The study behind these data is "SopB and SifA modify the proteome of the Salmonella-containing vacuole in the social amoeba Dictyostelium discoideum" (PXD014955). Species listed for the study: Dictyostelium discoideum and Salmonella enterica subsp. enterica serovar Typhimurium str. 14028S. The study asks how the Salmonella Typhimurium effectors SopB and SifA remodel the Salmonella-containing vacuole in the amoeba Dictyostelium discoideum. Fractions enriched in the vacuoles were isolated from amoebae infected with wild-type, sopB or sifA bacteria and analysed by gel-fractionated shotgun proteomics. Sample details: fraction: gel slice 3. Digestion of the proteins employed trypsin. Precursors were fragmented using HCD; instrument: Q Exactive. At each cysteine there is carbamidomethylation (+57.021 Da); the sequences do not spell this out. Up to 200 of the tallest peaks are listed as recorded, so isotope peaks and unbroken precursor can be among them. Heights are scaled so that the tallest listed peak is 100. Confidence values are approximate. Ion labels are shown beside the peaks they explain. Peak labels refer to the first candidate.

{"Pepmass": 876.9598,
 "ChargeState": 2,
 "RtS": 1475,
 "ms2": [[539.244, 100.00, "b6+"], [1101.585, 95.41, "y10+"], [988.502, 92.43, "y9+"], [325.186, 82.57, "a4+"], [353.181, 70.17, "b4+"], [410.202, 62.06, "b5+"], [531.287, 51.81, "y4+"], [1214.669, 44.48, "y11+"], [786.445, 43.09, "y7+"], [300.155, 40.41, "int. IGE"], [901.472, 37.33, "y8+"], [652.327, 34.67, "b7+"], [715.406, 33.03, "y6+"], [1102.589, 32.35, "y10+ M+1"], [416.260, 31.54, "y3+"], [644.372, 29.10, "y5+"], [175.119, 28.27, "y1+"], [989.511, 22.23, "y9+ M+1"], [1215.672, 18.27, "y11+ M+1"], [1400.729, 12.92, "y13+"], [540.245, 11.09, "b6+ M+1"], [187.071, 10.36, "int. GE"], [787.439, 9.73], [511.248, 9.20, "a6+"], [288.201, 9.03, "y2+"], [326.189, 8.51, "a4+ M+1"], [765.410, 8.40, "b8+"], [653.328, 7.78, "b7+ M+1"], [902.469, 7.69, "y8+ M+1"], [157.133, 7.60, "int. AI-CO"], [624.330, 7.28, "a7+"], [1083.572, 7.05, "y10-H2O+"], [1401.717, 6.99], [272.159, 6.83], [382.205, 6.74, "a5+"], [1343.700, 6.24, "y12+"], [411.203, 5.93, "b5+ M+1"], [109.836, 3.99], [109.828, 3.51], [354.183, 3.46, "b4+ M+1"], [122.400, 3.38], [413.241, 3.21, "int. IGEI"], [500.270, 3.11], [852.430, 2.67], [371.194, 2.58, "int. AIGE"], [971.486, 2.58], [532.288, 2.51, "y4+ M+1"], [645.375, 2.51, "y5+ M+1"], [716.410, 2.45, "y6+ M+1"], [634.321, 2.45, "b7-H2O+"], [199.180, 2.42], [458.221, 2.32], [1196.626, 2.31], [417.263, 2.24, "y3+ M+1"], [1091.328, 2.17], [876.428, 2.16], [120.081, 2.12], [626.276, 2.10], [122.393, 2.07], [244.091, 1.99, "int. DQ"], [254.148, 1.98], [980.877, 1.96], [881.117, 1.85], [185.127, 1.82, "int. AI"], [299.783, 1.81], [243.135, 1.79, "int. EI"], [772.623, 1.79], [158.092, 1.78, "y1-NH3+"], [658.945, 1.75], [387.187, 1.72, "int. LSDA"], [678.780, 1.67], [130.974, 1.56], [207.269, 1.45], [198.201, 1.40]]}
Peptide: (-17.03)-QGAIGEILSDAAIDQIR
Estimated confidence: almost certain, 99%
Modifications: cyclisation to pyroglutamate on the N-terminus
Calculated monoisotopic mass: 1751.9054 Da
Intensity explained: 93%
Protein match: Talin-A (talA, P0CE95)
Location: 1917-1933
Species: Dictyostelium discoideum